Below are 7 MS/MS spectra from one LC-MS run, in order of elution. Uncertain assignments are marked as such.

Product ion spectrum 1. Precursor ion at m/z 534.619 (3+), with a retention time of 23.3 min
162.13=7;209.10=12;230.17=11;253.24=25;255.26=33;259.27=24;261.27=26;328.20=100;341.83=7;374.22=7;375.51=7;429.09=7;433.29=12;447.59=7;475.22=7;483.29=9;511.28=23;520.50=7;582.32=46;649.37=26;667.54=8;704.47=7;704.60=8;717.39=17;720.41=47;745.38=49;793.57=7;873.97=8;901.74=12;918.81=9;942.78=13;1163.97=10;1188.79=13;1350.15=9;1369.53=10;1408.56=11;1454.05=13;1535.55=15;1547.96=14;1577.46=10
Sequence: [TMT6plex]-SGHAYHADTGK[TMT6plex]
ID confidence: near certain
Elemental formula: C64[13C]8H110N18[15N]2O21
Cleavages seen: 7 of 10
Neutral mass: 1600.835 Da
Residues whose order the peaks leave open: S1-G2, D8-T9, G10-K11
Peak assignments:
* 230.17 = whole tag
* 374.22 = b2
* 433.29 = y2
* 483.29 = a3
* 511.28 = b3
* 582.32 = b4
* 649.37 = y4
* 717.39 = a5
* 720.41 = y5
* 745.38 = b5

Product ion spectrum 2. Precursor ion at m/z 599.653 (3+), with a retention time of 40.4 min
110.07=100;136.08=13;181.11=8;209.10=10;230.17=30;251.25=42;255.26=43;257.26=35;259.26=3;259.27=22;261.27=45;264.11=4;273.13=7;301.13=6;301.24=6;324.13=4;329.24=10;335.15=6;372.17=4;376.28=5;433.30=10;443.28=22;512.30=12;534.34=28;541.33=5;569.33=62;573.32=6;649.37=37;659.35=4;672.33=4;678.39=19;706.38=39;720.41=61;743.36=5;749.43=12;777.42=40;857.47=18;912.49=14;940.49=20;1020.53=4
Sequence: [TMT6plex]-VNS[Dehydrated]GHAYHADTGK[TMT6plex]
ID confidence: very likely
Elemental formula: C73[13C]8H123N21[15N]2O23
Cleavages seen: 12 of 12
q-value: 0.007
Neutral mass: 1795.937 Da
Residues whose order the peaks leave open: none
Peak assignments:
* 110.07 = immonium H
* 136.08 = immonium Y
* 181.11 = internal HA-CO
* 209.10 = internal HA
* 230.17 = whole tag
* 264.11 = internal S[Dehydrated]GH
* 273.13 = internal YH-CO
* 301.13 = internal YH
* 301.24 = a1
* 324.13 = internal HAD
* 329.24 = b1
* 335.15 = internal S[Dehydrated]GHA
* 372.17 = internal HAY
* 376.28 = y1
* 433.30 = y2
* 443.28 = b2
* 512.30 = b3
* 534.34 = y3
* 541.33 = a4
* 569.33 = b4
* 649.37 = y4
* 678.39 = a5
* 706.38 = b5
* 720.41 = y5
* 749.43 = a6
* 777.42 = b6
* 857.47 = y6
* 912.49 = a7
* 940.49 = b7
* 1020.53 = y7

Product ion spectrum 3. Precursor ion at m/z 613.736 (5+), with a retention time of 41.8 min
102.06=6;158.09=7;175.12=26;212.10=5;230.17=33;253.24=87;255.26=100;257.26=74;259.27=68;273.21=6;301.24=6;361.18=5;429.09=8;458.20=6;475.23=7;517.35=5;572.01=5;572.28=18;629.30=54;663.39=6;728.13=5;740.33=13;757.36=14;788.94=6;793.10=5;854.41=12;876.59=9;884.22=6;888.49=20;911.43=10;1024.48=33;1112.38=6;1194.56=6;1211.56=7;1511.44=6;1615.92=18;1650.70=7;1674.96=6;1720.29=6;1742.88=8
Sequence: [TMT6plex]-GK[TMT6plex]SGK[TMT6plex]PGQVGDRGEP[Oxidation]GPQGPNGER
ID confidence: toss-up
Neutral mass: 3063.644 Da
Peak assignments:
* 102.06 = immonium E
* 158.09 = y1-NH3
* 175.12 = y1
* 230.17 = whole tag
* 361.18 = y3
* 458.20 = y4-NH3
* 475.23 = y4
* 572.28 = y5
* 629.30 = y6
* 740.33 = y7-NH3
* 757.36 = y7
* 854.41 = y8
* 911.43 = y9
* 1024.48 = y10

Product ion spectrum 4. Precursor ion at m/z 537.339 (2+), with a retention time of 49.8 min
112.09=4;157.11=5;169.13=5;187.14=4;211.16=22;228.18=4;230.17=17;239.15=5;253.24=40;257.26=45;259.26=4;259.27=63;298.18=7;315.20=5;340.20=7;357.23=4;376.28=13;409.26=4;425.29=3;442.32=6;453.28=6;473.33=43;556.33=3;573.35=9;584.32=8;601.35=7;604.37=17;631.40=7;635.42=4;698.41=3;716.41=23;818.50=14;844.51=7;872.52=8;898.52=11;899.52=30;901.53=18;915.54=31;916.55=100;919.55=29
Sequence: RVTIMPK[TMT6plex]
ID confidence: near certain
Elemental formula: C45[13C]4H89N12[15N]O11S
Cleavages seen: 5 of 6
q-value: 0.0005
Neutral mass: 1072.663 Da
Residues whose order the peaks leave open: R1-V2
Peak assignments:
* 112.09 = immonium R-NH3
* 228.18 = a2
* 230.17 = whole tag
* 239.15 = b2-NH3
* 340.20 = b3-NH3
* 357.23 = b3
* 376.28 = y1
* 453.28 = b4-NH3
* 473.33 = y2
* 573.35 = a5
* 584.32 = b5-NH3
* 601.35 = b5
* 604.37 = y3
* 698.41 = b6
* 818.50 = y5

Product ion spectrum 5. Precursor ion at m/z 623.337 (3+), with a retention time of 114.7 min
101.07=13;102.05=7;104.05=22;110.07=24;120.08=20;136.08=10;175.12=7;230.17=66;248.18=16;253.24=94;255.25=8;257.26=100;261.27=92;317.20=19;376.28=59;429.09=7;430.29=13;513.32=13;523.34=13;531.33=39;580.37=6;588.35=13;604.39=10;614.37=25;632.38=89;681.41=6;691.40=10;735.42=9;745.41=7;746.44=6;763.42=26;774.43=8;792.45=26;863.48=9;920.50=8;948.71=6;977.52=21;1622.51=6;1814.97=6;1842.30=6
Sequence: [TMT6plex]-SITTMQGGAE[Dehydrated]TGFK[TMT6plex]
ID confidence: likely
Not ruled out: [TMT6plex]-SITTMQGGAET[Dehydrated]GFK[TMT6plex] (long shot)
Too few site-determining ions to place the modification firmly.
Source protein: Actin-modulator (MGAL_10B082711, A0A8B6HGI4)
Species: Mytilus galloprovincialis
Neutral mass: 1866.989 Da
Peak assignments (first sequence):
* 101.07 = immonium Q
* 104.05 = immonium M
* 120.08 = immonium F
* 230.17 = whole tag
* 317.20 = b1
* 376.28 = y1
* 430.29 = b2
* 513.32 = b3-H2O
* 523.34 = y2
* 531.33 = b3
* 580.37 = y3
* 604.39 = a4
* 614.37 = b4-H2O
* 632.38 = b4
* 681.41 = y4
* 735.42 = a5
* 745.41 = b5-H2O
* 763.42 = b5
* 774.43 = y5-H2O
* 792.45 = y5
* 863.48 = y6
* 920.50 = y7
* 977.52 = y8

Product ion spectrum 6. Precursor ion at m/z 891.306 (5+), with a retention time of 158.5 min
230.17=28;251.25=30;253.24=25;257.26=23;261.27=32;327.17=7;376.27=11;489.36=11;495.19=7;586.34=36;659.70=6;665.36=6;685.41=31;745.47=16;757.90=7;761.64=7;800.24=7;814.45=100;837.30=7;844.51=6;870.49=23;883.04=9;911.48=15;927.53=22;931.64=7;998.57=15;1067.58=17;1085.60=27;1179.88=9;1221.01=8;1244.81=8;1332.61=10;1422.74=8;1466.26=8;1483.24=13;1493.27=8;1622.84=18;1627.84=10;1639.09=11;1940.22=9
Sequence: [TMT6plex]-ELNVELASVQSQADK[TMT6plex]LHQNNTTK[TMT6plex]DELIQQLK[TMT6plex] selected as M+1
ID confidence: very likely
Elemental formula: C182[13C]16H332N48[15N]4O62
Cleavages seen: 9 of 30
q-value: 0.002
Source protein: Golgin subfamily B member 1 (MGAL_10B045670, A0A8B6HSS0)
Species: Mytilus galloprovincialis
Neutral mass: 4451.494 Da (M+1 peak)
Residues whose order the peaks leave open: E1-N3, V9-I27
Peak assignments:
* 230.17 = whole tag
* 376.27 = y1
* 489.36 = y2
* 586.34 = b3
* 685.41 = b4
* 745.47 = y4
* 814.45 = b5
* 927.53 = b6
* 998.57 = b7
* 1067.58 = b8-H2O
* 1085.60 = b8

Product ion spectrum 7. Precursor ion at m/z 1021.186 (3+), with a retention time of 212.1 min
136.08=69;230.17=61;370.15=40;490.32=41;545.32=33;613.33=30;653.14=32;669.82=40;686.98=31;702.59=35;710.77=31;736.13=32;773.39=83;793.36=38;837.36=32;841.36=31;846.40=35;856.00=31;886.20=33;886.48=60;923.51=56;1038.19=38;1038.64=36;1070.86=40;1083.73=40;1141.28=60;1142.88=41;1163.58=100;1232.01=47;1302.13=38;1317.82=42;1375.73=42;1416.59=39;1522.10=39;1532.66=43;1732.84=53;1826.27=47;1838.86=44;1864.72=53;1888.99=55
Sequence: [TMT6plex]-ISN[Deamidated]GGNIYNIVYNWGNEGYNVNK[TMT6plex]
ID confidence: very likely
Elemental formula: C132[13C]8H207N33[15N]2O42
Cleavages seen: 7 of 22
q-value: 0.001
Source protein: SCP domain-containing protein (MGAL_10B089594, A0A8B6ETA0)
Species: Mytilus galloprovincialis
Neutral mass: 3060.536 Da
Residues whose order the peaks leave open: I1-N3, G4-N6, Y8-N9, I10-V11, Y12-E17, G18-V21, N22-K23
Peak assignments:
* 136.08 = immonium Y
* 230.17 = whole tag
* 490.32 = y2
* 545.32 = b3
* 773.39 = b6
* 886.48 = b7
* 923.51 = y6
* 1163.58 = b9
* 1375.73 = b11

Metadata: The sample material stems from Mytilus galloprovincialis. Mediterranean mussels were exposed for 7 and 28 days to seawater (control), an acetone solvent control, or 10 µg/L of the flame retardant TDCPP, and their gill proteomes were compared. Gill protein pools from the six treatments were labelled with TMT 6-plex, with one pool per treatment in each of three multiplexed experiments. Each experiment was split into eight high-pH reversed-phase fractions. Sample conditions: run type: fraction series; material: gills; mixed conditions: control, solvent control (acetone) and TDCPP 10 µg/L at 7 and 28 days; extract: high pH reversed-phase peptide fraction; fraction: fraction 6. Digestion enzyme: trypsin. These spectra were measured on LTQ Orbitrap Elite.